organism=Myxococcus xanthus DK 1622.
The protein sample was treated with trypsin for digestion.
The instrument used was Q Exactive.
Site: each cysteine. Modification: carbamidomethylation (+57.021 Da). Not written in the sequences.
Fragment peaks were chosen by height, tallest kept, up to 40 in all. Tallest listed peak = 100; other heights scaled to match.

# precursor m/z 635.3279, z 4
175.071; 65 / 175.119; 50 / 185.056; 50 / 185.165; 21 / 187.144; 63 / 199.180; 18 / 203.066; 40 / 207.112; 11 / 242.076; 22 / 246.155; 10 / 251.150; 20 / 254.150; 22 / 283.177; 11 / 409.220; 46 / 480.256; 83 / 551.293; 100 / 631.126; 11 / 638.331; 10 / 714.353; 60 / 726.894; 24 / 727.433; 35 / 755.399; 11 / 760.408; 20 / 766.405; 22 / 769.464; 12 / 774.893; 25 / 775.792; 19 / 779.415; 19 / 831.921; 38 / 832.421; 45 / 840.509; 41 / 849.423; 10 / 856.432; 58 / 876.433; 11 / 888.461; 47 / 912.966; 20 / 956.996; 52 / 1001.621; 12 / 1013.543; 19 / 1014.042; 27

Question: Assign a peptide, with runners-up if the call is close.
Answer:
1. DSGPGVLHLMTARAAAYLYAAYAR | 99%

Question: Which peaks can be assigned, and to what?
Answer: [(175.071, "a2"), (175.119, "y1"), (185.056, "b2-H2O"), (203.066, "b2"), (242.076, "b3-H2O"), (246.155, "y2"), (251.150, "int(LH)"), (254.150, "int(PGV)"), (409.220, "y3"), (480.256, "y4"), (551.293, "y5"), (638.331, "y17³⁺"), (714.353, "y6"), (760.408, "y21³⁺"), (766.405, "y14²⁺"), (774.893, "b16²⁺"), (779.415, "y22³⁺"), (831.921, "y15²⁺"), (832.421, "y15²⁺ iso1"), (856.432, "b17²⁺"), (888.461, "y16²⁺"), (912.966, "b18²⁺"), (956.996, "y17²⁺"), (1013.543, "y18²⁺"), (1014.042, "y18²⁺ iso1")]

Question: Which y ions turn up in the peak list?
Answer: y1, y2, y3, y4, y5, y6, y14, y15, y16, y17, y18, y21 and y22.

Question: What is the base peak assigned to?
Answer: The ion y5 gives the peak at m/z 551.293; it corresponds to the last 5 residues (AAYAR), charge 1+.

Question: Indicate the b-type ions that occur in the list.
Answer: b2, b16, b17 and b18.

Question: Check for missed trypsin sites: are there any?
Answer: 1, C-terminal to R13.